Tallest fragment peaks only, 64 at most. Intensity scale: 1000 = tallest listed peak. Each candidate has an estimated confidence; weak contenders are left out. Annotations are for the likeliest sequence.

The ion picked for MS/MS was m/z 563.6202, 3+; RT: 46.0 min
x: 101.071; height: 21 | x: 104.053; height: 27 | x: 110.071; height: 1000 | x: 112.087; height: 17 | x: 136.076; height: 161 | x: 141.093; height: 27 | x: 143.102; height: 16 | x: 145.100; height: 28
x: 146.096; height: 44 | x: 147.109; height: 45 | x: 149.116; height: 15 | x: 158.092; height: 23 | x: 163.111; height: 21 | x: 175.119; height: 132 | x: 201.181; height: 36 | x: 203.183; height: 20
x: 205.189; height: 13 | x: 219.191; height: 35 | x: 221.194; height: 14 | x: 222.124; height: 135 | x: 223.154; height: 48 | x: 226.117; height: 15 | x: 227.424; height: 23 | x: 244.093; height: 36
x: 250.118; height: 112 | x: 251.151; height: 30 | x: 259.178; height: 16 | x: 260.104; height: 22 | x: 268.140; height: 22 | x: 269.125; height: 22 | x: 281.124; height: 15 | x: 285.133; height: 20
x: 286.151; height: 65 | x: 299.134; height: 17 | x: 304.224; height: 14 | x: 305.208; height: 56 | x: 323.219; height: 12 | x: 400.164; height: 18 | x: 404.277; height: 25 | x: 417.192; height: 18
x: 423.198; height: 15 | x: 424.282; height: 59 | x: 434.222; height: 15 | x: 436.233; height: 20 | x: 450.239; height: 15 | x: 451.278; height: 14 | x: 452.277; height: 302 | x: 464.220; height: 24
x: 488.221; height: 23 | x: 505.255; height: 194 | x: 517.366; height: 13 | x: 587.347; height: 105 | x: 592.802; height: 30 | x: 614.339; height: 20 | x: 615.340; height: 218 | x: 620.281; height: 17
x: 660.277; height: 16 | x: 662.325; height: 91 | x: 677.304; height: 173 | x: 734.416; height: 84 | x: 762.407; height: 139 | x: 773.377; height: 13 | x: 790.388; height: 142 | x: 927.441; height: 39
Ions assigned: imm Q at 101.071, imm M at 104.053, imm H at 110.071, imm R-NH3 at 112.087, imm Y at 136.076, y(1)-NH3 at 158.092, y(1) at 175.119, internal-HL-CO at 223.154, internal-GDA at 244.093, internal-HL at 251.151, internal-MQ at 260.104, internal-FH at 285.133, y(2)-NH3 at 286.151, y(3)-NH3 at 417.192, internal-HLGD at 423.198, a(1) at 424.282, y(3) at 434.222, b(4)++ at 450.239, b(1) at 452.277, y(8)++ at 464.220, y(4)-NH3 at 488.221, y(4) at 505.255, a(2) at 587.347, b(7)++ at 592.802, b(2) at 615.340, y(5) at 620.281, y(6)-NH3 at 660.277, y(6) at 677.304, a(3) at 734.416, b(3) at 762.407, y(7) at 790.388, y(8) at 927.441
Peptide call: [iTRAQ8plex]-FYFHLGDAMQR
How sure: high, 99%
Modifications: an iTRAQ 8-plex tag on the N-terminus
Calculated mass: 1687.8448 Da
Bonds covered: 9 of 10
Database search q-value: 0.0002
Protein: Aspartyl/asparaginyl beta-hydroxylase (ASPH, A0A452GAT4)
Position in protein: 521-531
Organism: Capra hircus
Observed mass: 1687.839 Da
Residues whose order the peaks leave open: M9-Q10

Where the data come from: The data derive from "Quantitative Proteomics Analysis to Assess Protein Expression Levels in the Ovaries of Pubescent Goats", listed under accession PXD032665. organism=Capra hircus. The sample was digested using trypsin. Instrument = Q Exactive HF.